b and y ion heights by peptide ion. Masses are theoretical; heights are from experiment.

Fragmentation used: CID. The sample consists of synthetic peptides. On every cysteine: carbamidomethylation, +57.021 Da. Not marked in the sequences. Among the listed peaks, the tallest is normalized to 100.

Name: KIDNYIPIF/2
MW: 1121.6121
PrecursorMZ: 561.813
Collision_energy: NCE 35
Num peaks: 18
166.086 6 y1
242.186 1 b2
279.170 1 y2
357.213 1 b3
374.205 1 b6++
376.223 72 y3
422.732 26 b7++
471.256 1 b4
479.274 14 b8++
489.307 5 y4
634.320 5 b5
652.370 1 y5
747.404 100 b6
766.413 1 y6
844.456 2 b7
881.440 1 y7
957.540 47 b8
994.524 1 y8

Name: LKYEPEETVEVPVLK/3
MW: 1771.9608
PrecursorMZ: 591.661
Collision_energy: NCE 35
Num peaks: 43
180.136 1 y3++
203.128 1 b3++
228.663 2 y4++
242.186 6 b2
260.197 2 y2
278.197 1 y5++
316.176 1 b5++
342.718 2 y6++
359.265 1 y3
380.697 3 b6++
392.252 8 y7++
405.250 1 b3
442.776 9 y8++
445.219 6 b7++
456.318 15 y4
495.743 21 b8++
507.298 5 y9++
534.292 13 b4
545.277 35 b9++
555.386 21 y5
571.819 1 y10++
609.798 13 b10++
620.345 26 y11++
631.345 1 b5
659.332 16 b11++
684.429 100 y6
707.859 1 b12++
757.393 16 b13++
760.388 5 b6
766.398 5 y13++
783.497 12 y7
813.935 10 b14++
830.446 3 y14++
884.545 7 y8
889.430 9 b7
990.478 11 b8
1013.588 1 y9
1089.546 3 b9
1218.589 1 b10
1239.683 1 y11
1317.657 1 b11
1368.726 1 y12
1414.710 1 b12

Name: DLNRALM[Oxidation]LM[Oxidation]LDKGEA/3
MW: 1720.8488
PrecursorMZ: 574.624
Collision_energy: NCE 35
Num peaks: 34
219.098 1 y2
229.118 1 b2
250.135 1 b4++
260.124 1 y5++
276.119 1 y3
342.195 1 b6++
343.161 1 b3
390.184 1 y7++
404.214 1 y4
415.713 8 b7++
446.726 6 y8++
472.255 7 b8++
499.262 2 b4
519.241 8 y5
520.244 4 y9++
545.773 21 b9++
570.299 1 b5
602.315 9 b10++
612.304 1 y11++
632.325 11 y6
659.828 2 b11++
683.383 3 b6
723.876 5 b12++
747.376 6 y13++
752.387 9 b13++
779.360 4 y7
816.908 100 b14++
830.419 4 b7
892.444 3 y8
943.503 2 b8
1039.480 1 y9
1090.538 1 b9
1203.622 1 b10
1318.649 1 b11

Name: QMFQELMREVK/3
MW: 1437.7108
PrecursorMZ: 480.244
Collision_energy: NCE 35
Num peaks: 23
147.113 3 y1
188.116 1 y3++
246.181 56 y2
260.106 4 b2
266.166 6 y4++
331.686 12 y5++
375.224 2 y3
388.228 54 y6++
407.175 6 b3
452.750 96 y7++
516.779 47 y8++
531.325 2 y4
535.233 1 b4
590.313 100 y9++
597.276 34 b9++
655.833 6 y10++
662.365 14 y5
664.276 2 b5
775.449 36 y6
777.360 1 b6
904.492 1 y7
908.400 1 b7
1193.544 1 b9

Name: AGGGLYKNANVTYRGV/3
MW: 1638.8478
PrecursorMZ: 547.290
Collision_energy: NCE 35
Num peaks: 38
166.108 1 y3++
175.108 1 y2
186.087 2 b3
243.109 2 b4
247.640 1 y4++
298.164 7 y5++
331.209 4 y3
347.698 5 y6++
356.193 16 b5
381.201 1 b8++
404.719 5 y7++
416.719 6 b9++
440.238 2 y8++
473.741 22 b10++
494.272 44 y4
497.259 1 y9++
519.256 11 b6
523.275 39 b11++
561.307 15 y10++
573.799 18 b12++
595.320 100 y5
642.838 43 y11++
647.351 3 b7
655.330 1 b13++
694.388 19 y6
699.380 11 y12++
727.891 11 y13++
733.381 6 b14++
756.402 23 y14++
761.394 6 b8
784.913 6 y15++
808.431 8 y7
832.431 8 b9
879.468 1 y8
946.474 7 b10
993.511 1 y9
1045.542 2 b11
1146.590 1 b12

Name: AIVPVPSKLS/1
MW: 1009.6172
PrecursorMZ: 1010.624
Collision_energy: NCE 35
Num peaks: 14
284.197 1 b3
347.229 2 y3
381.250 4 b4
434.261 1 y4
480.318 2 b5
531.314 76 y5
577.371 1 b6
630.382 2 y6
664.403 2 b7
727.435 100 y7
792.498 5 b8
826.503 18 y8
905.582 58 b9
939.587 1 y9

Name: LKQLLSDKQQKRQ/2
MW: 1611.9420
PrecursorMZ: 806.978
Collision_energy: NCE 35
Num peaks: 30
242.186 2 b2
303.178 5 y2
342.226 1 b6++
370.245 8 b3
399.740 1 b7++
408.246 2 y6++
431.272 5 y3
483.329 8 b4
509.275 1 y8++
559.331 12 y4
565.817 1 y9++
596.413 13 b5
622.359 7 y10++
655.893 2 b11++
683.445 5 b6
686.389 25 y11++
687.390 23 y5
733.944 42 b12++
750.436 14 y12++
798.472 100 b7
815.485 67 y6
926.567 8 b8
930.512 17 y7
1017.544 57 y8
1054.625 5 b9
1130.628 29 y9
1182.684 8 b10
1243.712 19 y10
1310.779 12 b11
1371.770 3 y11

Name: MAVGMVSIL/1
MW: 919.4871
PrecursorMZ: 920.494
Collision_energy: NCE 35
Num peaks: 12
302.153 1 b3
332.218 1 y3
359.175 4 b4
431.286 3 y4
490.215 10 b5
562.327 2 y5
589.284 43 b6
619.348 3 y6
676.316 29 b7
718.417 8 y7
789.400 100 b8
789.454 100 y8

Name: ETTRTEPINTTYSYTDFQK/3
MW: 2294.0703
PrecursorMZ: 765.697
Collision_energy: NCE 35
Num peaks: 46
231.098 1 b2
269.137 2 y4++
275.171 5 y2
319.661 2 y5++
401.193 7 y6++
408.198 7 b7++
422.240 11 y3
464.740 8 b8++
488.246 7 b4
521.762 11 b9++
526.240 13 y8++
537.267 20 y4
572.286 15 b10++
576.764 9 y9++
589.294 6 b5
622.810 23 b11++
627.288 18 y10++
638.314 28 y5
684.309 14 y11++
704.341 40 b12++
718.337 26 b6
747.857 100 b13++
789.378 23 y13++
801.378 33 y6
815.389 7 b7
829.389 10 b14++
853.899 3 y14++
879.913 17 b15++
888.410 60 y7
904.423 7 y15++
928.473 21 b8
937.426 5 b16++
982.473 2 y16++
1010.960 4 b17++
1032.997 4 y17++
1042.516 14 b9
1051.473 60 y8
1083.521 5 y18++
1143.564 5 b10
1152.521 17 y9
1244.612 6 b11
1253.568 5 y10
1367.611 7 y11
1407.675 1 b12
1494.707 1 b13
1577.748 1 y13

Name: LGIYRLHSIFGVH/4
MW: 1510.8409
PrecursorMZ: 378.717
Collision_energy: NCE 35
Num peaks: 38
128.076 1 y2++
156.077 3 y1
171.113 1 b2
230.121 1 y4++
255.145 1 y2
266.142 1 y7+++
284.197 1 b3
285.173 1 b7+++
286.663 1 y5++
302.184 1 b5++
312.167 3 y3
314.184 2 b8+++
330.179 1 y6++
351.878 3 b9+++
355.870 1 y9+++
358.726 1 b6++
398.709 1 y7++
400.901 1 b10+++
410.224 2 y10+++
427.256 3 b7++
447.919 15 y11+++
452.931 1 b12+++
455.251 1 y8++
459.235 12 y4
466.926 100 y12+++
470.772 7 b8++
527.314 1 b9++
533.301 1 y9++
572.319 1 y5
603.361 1 b5
614.833 1 y10++
629.359 2 b11++
659.351 1 y6
671.375 1 y11++
678.893 1 b12++
716.445 1 b6
853.504 1 b7
940.536 1 b8